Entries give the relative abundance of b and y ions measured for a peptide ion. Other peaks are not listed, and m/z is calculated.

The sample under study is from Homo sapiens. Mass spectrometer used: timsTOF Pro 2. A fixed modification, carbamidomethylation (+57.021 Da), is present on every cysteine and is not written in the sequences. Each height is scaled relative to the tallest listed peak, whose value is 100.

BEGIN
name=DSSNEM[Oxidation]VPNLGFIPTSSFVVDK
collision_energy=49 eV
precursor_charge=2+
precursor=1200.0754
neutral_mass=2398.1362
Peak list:
694.377 <39> = y6
779.288 <100> = b7
781.409 <26> = y7
979.509 <25> = y9
1092.594 <31> = y10
1296.683 <21> = y12
1409.767 <19> = y13
1523.810 <45> = y14
1620.863 <26> = y15
END

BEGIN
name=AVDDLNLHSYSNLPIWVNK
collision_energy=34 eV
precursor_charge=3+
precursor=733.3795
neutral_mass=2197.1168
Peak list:
378.724 <91> = y6^2
401.167 <52> = b4
492.287 <83> = y8^2
514.251 <54> = b5
535.803 <83> = y9^2
546.303 <63> = y4
617.335 <54> = y10^2
665.307 <45> = b12^2
721.849 <75> = b13^2
741.378 <57> = b7
756.440 <92> = y6
770.376 <100> = b14^2
785.922 <53> = y13^2
842.944 <86> = y14^2
869.524 <57> = y7
878.437 <35> = b8
956.999 <58> = y16^2
1014.513 <75> = y17^2
1064.047 <67> = y18^2
1070.599 <31> = y9
1215.564 <27> = b11
1233.663 <56> = y10
1320.695 <46> = y11
1329.607 <36> = b12
END

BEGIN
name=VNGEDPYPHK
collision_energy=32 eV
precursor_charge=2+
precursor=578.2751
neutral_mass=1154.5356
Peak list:
271.140 <47> = b3
284.172 <31> = y2
381.224 <100> = y3
612.262 <26> = b6
641.341 <89> = y5
756.367 <47> = y6
872.378 <41> = b8
885.410 <8> = y7
942.432 <40> = y8
1009.437 <21> = b9
1056.474 <47> = y9
END

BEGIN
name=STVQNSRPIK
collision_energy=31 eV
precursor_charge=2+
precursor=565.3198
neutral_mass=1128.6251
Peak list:
357.250 <86> = y3
600.383 <94> = y5
714.426 <100> = y6
773.390 <66> = b7
842.484 <84> = y7
941.553 <100> = y8
983.527 <72> = b9
END

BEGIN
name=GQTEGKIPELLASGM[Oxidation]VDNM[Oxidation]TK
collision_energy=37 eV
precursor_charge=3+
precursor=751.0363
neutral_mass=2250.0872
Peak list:
470.740 <80> = b9^2
507.715 <49> = y9^2
509.239 <56> = y4
527.282 <43> = b10^2
543.234 <100> = y10^2
583.824 <61> = b11^2
619.343 <52> = b12^2
624.266 <51> = y5
691.370 <69> = b14^2
714.378 <69> = b7
723.334 <50> = y6
870.370 <47> = y7
918.466 <24> = y17^2
927.391 <50> = y8
940.473 <61> = b9
982.987 <79> = y18^2
1014.423 <54> = y9
1033.511 <46> = y19^2
1053.557 <70> = b10
1085.460 <20> = y10
1166.642 <60> = b11
1198.544 <33> = y11
1237.679 <55> = b12
1537.724 <30> = y14
END

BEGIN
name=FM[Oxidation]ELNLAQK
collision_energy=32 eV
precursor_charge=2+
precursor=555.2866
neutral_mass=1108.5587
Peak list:
295.111 <100> = b2
346.208 <87> = y3
424.154 <63> = b3
459.293 <93> = y4
537.238 <86> = b4
573.336 <81> = y5
651.281 <95> = b5
686.420 <50> = y6
815.462 <48> = y7
962.498 <91> = y8
END

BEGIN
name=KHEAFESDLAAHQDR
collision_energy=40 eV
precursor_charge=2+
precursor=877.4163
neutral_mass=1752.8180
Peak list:
555.263 <63> = y4
613.309 <100> = b5
810.422 <8> = y7
1012.481 <21> = y9
1199.569 <82> = b11
1359.629 <71> = y12
1488.671 <67> = y13
END

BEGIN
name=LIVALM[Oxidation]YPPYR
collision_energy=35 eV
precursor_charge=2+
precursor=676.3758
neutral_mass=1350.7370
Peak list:
227.175 <100> = b2
326.244 <52> = b3
397.281 <74> = b4
510.365 <75> = b5
532.288 <86> = y4
657.400 <63> = b6
695.351 <32> = y5
842.387 <94> = y6
955.471 <48> = y7
1026.508 <58> = y8
1125.576 <29> = y9
END

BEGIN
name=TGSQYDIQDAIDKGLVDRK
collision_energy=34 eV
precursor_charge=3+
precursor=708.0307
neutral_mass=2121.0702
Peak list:
374.167 <60> = b4
615.346 <81> = y11^2
679.375 <69> = y12^2
687.415 <38> = y6
735.917 <100> = y13^2
793.431 <89> = y14^2
874.963 <67> = y15^2
982.508 <53> = y17^2
END

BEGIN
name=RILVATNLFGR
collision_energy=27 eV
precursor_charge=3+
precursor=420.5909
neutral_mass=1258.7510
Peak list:
379.209 <48> = y3
383.277 <93> = b3
492.293 <86> = y4
553.382 <44> = b5
654.430 <57> = b6
707.383 <100> = y6
768.473 <89> = b7
END

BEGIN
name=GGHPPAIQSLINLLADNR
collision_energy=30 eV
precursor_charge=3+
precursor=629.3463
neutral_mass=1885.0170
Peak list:
404.189 <68> = y3
475.226 <61> = y4
479.759 <74> = b10^2
517.252 <21> = b6
536.301 <52> = b11^2
588.310 <89> = y5
593.322 <100> = b12^2
649.864 <96> = b13^2
701.394 <53> = y6
758.394 <24> = b8
815.437 <91> = y7
817.965 <40> = y15^2
845.426 <54> = b9
958.510 <49> = b10
1071.595 <40> = b11
END

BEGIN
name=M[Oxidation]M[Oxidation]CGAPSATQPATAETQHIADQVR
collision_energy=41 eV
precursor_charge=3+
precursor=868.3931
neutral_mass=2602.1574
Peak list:
402.246 <55> = y3
455.109 <44> = b3
512.130 <64> = b4
517.273 <24> = y4
583.167 <36> = b5
588.310 <14> = y5
598.805 <52> = y10^2
684.847 <35> = y12^2
701.394 <31> = y6
720.365 <56> = y13^2
767.252 <34> = b7
768.892 <44> = y14^2
832.921 <22> = y15^2
838.453 <28> = y7
883.445 <45> = y16^2
918.964 <23> = y17^2
962.480 <36> = y18^2
966.512 <36> = y8
1011.006 <100> = y19^2
1046.525 <45> = y20^2
1067.559 <16> = y9
1075.035 <48> = y21^2
1196.602 <44> = y10
1215.030 <58> = b23^2
1368.687 <21> = y12
1536.776 <19> = y14
END